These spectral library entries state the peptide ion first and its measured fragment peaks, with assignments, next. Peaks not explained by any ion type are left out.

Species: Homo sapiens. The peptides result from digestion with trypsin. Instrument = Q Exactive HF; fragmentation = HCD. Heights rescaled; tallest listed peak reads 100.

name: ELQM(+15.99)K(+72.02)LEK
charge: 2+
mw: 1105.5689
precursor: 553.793
m_z: [215.139, 225.124, 243.135, 258.144, 276.101, 276.155, 353.179, 389.241, 423.724, 443.246, 500.220, 589.352, 736.390, 800.452, 847.426, 864.447]
rel_int: [100, 32, 16, 73, 29, 64, 62, 54, 24, 14, 38, 38, 52, 30, 39, 30]
ann: ["a_2", "b_2-H2O", "b_2", "y_2-H2O", "internal QM(+15.99)", "y_2", "b_3-H2O", "y_3", "y_6-H2O 2+", "internal K(+72.02)LE", "b_4-H2O", "y_4", "y_5", "y_6-CH4SO", "y_6-NH3", "y_6"]
ID confidence: 90%